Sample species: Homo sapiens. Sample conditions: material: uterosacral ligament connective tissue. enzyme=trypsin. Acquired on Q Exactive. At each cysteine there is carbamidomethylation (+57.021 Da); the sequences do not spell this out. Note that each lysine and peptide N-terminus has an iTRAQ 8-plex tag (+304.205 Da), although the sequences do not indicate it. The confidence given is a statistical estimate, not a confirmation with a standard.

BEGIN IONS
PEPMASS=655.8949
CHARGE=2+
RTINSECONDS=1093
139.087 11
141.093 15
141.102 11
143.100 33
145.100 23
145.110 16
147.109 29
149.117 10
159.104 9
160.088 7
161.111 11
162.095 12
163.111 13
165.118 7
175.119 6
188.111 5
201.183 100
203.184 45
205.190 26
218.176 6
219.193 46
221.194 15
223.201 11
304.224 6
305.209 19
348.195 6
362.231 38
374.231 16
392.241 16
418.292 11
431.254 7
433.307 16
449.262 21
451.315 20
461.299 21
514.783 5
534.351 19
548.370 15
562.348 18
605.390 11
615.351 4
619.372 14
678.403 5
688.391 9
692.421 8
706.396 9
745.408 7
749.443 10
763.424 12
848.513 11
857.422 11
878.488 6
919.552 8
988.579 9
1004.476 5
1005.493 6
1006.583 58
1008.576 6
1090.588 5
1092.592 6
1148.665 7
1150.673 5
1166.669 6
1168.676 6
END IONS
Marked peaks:
451.315 → y1+ +K
548.370 → y2+ +P
605.390 → y3+ +G
692.421 → y4+ +S
749.443 → y5+ +G
919.552 → y7+ +GL
392.241 → b1+ +S
449.262 → b2+ +G
562.348 → b3+ +L
619.372 → b4+ +G
706.396 → b5+ +S
763.424 → b6+ +G
433.307 → y1-H2O+
431.254 → b2-H2O+
688.391 → b5-H2O+
745.408 → b6-H2O+
534.351 → a3+
678.403 → a5+
305.209 → cleaved tag
Best candidate: SGLGSGPK
Match confidence: high, 99%
Modifications: only the fixed ones
Chemical formula: C43[13C]14H99N15[15N]2O17
Theoretical neutral mass: 1309.7815 Da
Intensity explained: 25%
Bond coverage: 7 of 7
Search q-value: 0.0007
From protein: Glutathione S-transferase 3, mitochondrial (MGST3, O14880)
Measured neutral mass: 1309.775 Da